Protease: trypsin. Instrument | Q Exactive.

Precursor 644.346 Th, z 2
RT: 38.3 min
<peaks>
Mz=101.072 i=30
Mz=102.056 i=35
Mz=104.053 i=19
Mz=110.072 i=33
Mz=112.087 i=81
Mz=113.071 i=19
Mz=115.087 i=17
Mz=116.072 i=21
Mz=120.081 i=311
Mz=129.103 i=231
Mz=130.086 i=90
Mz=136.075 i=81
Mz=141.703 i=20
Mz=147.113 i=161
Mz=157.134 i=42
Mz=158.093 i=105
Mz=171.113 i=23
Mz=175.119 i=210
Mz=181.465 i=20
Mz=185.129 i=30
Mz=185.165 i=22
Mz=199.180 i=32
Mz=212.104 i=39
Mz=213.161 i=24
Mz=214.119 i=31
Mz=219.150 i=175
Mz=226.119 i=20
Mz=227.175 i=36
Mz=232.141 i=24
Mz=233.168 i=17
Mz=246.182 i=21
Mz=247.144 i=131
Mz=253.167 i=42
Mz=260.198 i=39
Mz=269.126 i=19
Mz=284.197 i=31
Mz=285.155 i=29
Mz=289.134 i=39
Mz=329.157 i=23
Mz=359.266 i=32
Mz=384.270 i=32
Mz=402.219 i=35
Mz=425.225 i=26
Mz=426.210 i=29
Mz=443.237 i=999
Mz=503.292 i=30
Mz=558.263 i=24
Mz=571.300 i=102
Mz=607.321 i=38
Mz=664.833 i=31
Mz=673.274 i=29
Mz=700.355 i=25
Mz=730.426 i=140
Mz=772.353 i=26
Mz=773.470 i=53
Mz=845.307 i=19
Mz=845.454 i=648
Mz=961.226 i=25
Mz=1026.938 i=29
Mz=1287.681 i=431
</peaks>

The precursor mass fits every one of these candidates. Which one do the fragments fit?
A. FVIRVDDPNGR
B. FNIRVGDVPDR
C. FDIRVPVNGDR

Choice A, FVIRVDDPNGR. b and y ions that find a matching peak: 8 for A, 1 for B and 1 for C.

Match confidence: 99%
What each peak is:
mz,ion
112.087,R-NH3 immonium
120.081,F immonium
158.093,y1-NH3+
175.119,y1+
185.165,VI-CO internal
212.104,PN internal
213.161,VI internal
219.150,a2+
232.141,y2+
247.144,b2+
269.126,PNG internal
329.157,y3-NH3+
425.225,y4-H2O+
426.210,y4-NH3+
443.237,y4+
558.263,y5+
730.426,b6+
772.353,y7+
845.454,b7+
1287.681,p+